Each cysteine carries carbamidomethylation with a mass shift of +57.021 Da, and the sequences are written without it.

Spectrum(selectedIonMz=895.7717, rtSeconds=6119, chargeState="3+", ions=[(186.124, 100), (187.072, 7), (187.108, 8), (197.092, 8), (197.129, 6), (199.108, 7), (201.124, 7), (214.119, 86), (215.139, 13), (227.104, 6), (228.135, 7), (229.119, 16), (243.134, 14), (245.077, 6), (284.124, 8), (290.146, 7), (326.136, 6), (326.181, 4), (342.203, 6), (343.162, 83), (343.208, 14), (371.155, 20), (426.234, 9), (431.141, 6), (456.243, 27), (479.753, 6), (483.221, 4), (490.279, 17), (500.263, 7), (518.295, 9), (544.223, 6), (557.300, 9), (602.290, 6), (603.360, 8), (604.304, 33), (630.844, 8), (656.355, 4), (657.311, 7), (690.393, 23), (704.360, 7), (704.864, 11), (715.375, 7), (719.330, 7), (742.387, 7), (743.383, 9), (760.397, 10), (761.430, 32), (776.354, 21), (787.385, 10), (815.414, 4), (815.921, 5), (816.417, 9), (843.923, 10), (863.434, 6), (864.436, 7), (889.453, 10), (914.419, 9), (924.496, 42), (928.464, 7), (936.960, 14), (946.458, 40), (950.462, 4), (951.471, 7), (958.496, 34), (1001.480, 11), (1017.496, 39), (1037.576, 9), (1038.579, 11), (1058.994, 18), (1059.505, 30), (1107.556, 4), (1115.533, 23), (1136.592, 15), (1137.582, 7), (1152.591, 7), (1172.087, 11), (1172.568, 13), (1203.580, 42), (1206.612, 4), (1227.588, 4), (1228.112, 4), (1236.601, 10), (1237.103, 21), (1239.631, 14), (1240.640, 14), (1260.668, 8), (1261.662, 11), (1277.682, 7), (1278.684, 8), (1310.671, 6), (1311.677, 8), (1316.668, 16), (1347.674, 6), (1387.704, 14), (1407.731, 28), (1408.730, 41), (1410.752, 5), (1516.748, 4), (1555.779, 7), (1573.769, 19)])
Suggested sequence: NVEILDEGELGEALWAGLGDGKEDR 99%
Mods: none | Molecular formula: C115H181N31O43 | Theoretical neutral mass: 2684.2930 Da | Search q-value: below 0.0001 | From protein: Adenylyl-sulfate kinase (MXAN_4064, Q1D531) | Protein's organism: Myxococcus xanthus
Ion assignments:
- 186.124: a2
- 187.072: internal-EG
- 197.092: b2-NH3
- 201.124: internal-VE-CO
- 214.119: b2
- 215.139: internal-EI-CO
- 228.135: internal-GLG
- 229.119: internal-VE
- 243.134: internal-EI
- 245.077: internal-DE
- 290.146: y2
- 326.136: b3-NH3
- 342.203: internal-VEI
- 343.162: b3
- 431.141: internal-DEGE
- 456.243: b4
- 602.290: y11²⁺
- 604.304: y5
- 719.330: y6
- 776.354: y7
- 787.385: y15²⁺
- 843.923: y16²⁺
- 889.453: y8
- 928.464: y9-H2O
- 936.960: y18²⁺
- 946.458: y9
- 1001.480: y19²⁺
- 1017.496: y10
- 1058.994: y20²⁺
- 1059.505: y20²⁺ iso1
- 1115.533: y21²⁺
- 1172.087: y22²⁺
- 1203.580: y11
- 1227.588: y23-H2O²⁺
- 1236.601: y23²⁺
- 1237.103: y23²⁺ iso1
- 1316.668: y12
- 1387.704: y13
- 1516.748: y14
- 1573.769: y15

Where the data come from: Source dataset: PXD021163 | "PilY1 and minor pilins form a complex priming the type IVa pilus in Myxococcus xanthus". Sample organism: Myxococcus xanthus DK 1622. The sample: strain: DK1622 derivative. Cleaved with trypsin. Which instrument? Q Exactive.